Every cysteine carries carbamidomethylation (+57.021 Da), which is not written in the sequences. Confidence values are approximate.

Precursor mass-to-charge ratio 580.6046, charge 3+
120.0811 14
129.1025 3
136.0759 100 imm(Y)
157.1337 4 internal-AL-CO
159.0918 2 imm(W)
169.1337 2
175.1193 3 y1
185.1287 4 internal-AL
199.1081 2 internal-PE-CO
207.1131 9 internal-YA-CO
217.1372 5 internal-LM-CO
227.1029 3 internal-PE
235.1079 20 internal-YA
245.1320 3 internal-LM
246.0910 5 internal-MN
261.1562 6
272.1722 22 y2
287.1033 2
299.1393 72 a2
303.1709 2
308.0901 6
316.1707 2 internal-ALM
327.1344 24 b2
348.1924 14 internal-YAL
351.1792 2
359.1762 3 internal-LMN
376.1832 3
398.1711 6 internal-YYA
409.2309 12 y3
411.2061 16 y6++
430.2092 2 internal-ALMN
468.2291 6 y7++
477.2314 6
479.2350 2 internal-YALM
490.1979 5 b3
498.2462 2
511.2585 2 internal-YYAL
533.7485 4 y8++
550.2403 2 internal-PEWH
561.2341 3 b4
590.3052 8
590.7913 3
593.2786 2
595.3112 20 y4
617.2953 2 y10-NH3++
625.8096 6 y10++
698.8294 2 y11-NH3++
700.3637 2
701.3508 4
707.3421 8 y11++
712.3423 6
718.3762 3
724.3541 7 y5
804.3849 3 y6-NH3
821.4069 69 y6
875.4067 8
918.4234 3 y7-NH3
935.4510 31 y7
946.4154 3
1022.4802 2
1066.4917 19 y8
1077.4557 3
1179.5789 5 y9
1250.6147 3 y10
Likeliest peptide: YYYALMNPEWHPR
Posterior probability: 99%
Modified residues: none | Chemical formula: C83H110N20O20S | Explained intensity: 85% | Cleavages seen: 11 of 12 | Taxon: Ixodes scapularis | Stretches of unproven order: none

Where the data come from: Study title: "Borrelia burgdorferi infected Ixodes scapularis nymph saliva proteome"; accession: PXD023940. Sample details: organism: Ixodes scapularis; material: saliva. The enzyme used for digestion was trypsin. Measured on Q Exactive.